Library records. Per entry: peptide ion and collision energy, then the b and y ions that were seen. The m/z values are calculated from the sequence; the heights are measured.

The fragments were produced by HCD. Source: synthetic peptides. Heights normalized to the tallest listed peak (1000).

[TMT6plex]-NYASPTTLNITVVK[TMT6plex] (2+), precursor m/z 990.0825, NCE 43
344.213|1000 "b1"
376.276|770 "y1"
475.344|380 "y2"
507.276|750 "b2"
574.413|140 "y3"
578.314|770 "b3"
665.346|740 "b4"
675.460|190 "y4"
788.544|80 "y5"
863.446|140 "b6"
902.587|80 "y6"
964.494|180 "b7"
1077.578|90 "b8"
1191.621|70 "b9"

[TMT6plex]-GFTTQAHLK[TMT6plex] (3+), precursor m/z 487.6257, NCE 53
287.192|1000 "b1"
313.713|40 "y3^2"
376.276|940 "y1"
434.260|950 "b2"
489.360|650 "y2"
535.308|620 "b3"
626.419|50 "y3"
636.355|250 "b4"
697.456|20 "y4"
764.414|150 "b5"
835.451|20 "b6"

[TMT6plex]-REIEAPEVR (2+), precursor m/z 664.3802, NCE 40
175.119|730 "y1"
274.187|1000 "y2"
379.224|80 "b4^2"
386.271|140 "b1"
414.742|70 "b5^2"
463.269|90 "b6^2"
500.283|70 "y4"
515.314|60 "b2"
527.790|180 "b7^2"
571.320|220 "y5"
628.398|20 "b3"
700.362|50 "y6"
757.441|170 "b4"
813.446|70 "y7"
828.478|70 "b5"
925.530|30 "b6"
942.489|80 "y8"
1054.573|180 "b7"

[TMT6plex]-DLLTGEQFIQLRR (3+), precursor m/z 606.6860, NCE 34
166.114|10 "y2^2"
175.119|1000 "y1"
222.656|30 "y3^2"
286.685|70 "y4^2"
331.220|40 "y2"
343.227|80 "y5^2"
345.197|300 "b1"
416.761|110 "y6^2"
444.304|40 "y3"
458.281|280 "b2"
480.791|660 "y7^2"
545.312|30 "y8^2"
571.365|500 "b3"
572.363|200 "y4"
573.823|70 "y9^2"
624.346|150 "y10^2"
672.413|300 "b4"
680.888|110 "y11^2"
685.447|70 "y5"
729.434|290 "b5"
737.430|380 "y12^2"
822.470|400 "b12^2"
858.477|370 "b6"
986.536|190 "b7"
1133.604|70 "b8"
1247.686|20 "y10"

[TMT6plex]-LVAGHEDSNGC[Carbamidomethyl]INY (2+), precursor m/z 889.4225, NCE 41
182.081|30 "y1"
296.124|30 "y2"
343.254|400 "b1"
442.323|370 "b2"
476.258|720 "b7^2"
513.360|320 "b3"
519.775|180 "b8^2"
570.381|1000 "b4"
576.796|120 "b9^2"
605.307|300 "b10^2"
685.322|20 "b11^2"
707.440|210 "b5"
836.483|80 "b6"
951.510|80 "b7"
1038.542|10 "b8"
1152.585|20 "b9"
1209.606|10 "b10"

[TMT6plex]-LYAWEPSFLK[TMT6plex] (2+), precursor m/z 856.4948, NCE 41
343.254|1000 "b1"
376.276|630 "y1"
489.360|290 "y2"
506.318|880 "b2"
577.355|880 "b3"
636.428|170 "y3"
723.460|100 "y4"
763.434|280 "b4"
820.513|770 "y5"
892.477|340 "b5"
949.556|80 "y6"
989.529|30 "b6"
1076.561|30 "b7"
1135.635|40 "y7"
1206.672|40 "y8"
1369.735|20 "y9"

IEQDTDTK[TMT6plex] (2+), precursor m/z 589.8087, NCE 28
243.134|580 "b2"
371.193|180 "b3"
376.276|620 "y1"
468.745|280 "y6^2"
477.323|1000 "y2"
486.219|140 "b4"
533.267|50 "y7^2"
592.350|760 "y3"
693.398|730 "y4"
808.425|970 "y5"
936.484|450 "y6"
1065.526|70 "y7"

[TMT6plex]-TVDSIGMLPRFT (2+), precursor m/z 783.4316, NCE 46
267.134|50 "y2"
331.218|320 "b1"
430.286|120 "b2"
520.288|160 "y4"
545.313|780 "b3"
632.345|610 "b4"
633.372|130 "y5"
745.429|240 "b5"
802.451|1000 "b6"
821.434|80 "y7"
933.491|250 "b7"
1021.550|280 "y9"
1046.575|40 "b8"
1136.577|30 "y10"
1235.645|40 "y11"

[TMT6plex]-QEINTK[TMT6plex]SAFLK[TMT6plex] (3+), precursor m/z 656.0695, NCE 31
358.229|484 "b1"
376.276|613 "y1"
487.271|597 "b2"
489.360|387 "y2"
576.381|258 "y6^2"
586.856|807 "b6^2"
600.355|290 "b3"
626.905|306 "y7^2"
630.372|484 "b7^2"
636.428|532 "y3"
665.890|807 "b8^2"
683.927|500 "y8^2"
707.465|355 "y4"
714.398|242 "b4"
739.424|693 "b9^2"
740.469|791 "y9^2"
794.497|629 "y5"
795.966|613 "b10^2"
804.990|1000 "y10^2"
815.446|97 "b5"

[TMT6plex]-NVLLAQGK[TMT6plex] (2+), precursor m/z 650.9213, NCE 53
344.213|1000 "b1"
376.276|80 "y1"
433.297|100 "y2"
443.282|430 "b2"
556.366|200 "b3"
561.356|30 "y3"
632.393|40 "y4"
669.450|40 "b4"
740.487|10 "b5"
745.477|10 "y5"

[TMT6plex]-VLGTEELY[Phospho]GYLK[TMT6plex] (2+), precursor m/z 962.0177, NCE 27
329.239|1000 "b1"
376.276|1000 "y1"
442.323|720 "b2"
489.360|300 "y2"
499.344|170 "b3"
600.392|190 "b4"
652.423|80 "y3"
709.445|220 "y4"
729.434|430 "b5"
797.902|120 "y11^2"
858.477|250 "b6"
971.561|240 "b7"
1065.558|210 "y6"
1194.601|110 "y7"
1214.591|120 "b8"
1323.644|70 "y8"
1424.691|100 "y9"
1434.676|130 "b10"
1547.760|230 "b11"
1594.797|280 "y11"

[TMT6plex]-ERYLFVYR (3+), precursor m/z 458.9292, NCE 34
175.119|760 "y1"
219.129|10 "y3^2"
258.161|650 "b2^2"
292.663|80 "y4^2"
338.182|340 "y2"
339.692|110 "b3^2"
359.213|140 "b1"
396.234|140 "b4^2"
437.251|630 "y3"
469.768|680 "b5^2"
508.787|230 "y7^2"
515.314|20 "b2"
519.303|860 "b6^2"
584.319|1000 "y4"
600.834|370 "b7^2"
697.403|260 "y5"
860.466|170 "y6"
938.530|60 "b5"
1037.598|50 "b6"

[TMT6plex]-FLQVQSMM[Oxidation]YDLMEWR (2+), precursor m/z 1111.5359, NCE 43
175.119|400 "y1"
361.198|630 "y2"
377.239|1000 "b1"
490.241|90 "y3"
490.323|540 "b2"
618.381|730 "b3"
717.450|170 "b4"
845.508|150 "b5"
932.540|110 "b6"
1063.581|50 "b7"

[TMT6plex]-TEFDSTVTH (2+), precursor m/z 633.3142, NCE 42
156.077|1000 "y1"
257.124|210 "y2"
331.218|50 "b1"
460.260|160 "b2"
607.329|70 "b3"
722.356|330 "b4"
809.388|160 "b5"
910.436|140 "b6"
1009.504|20 "b7"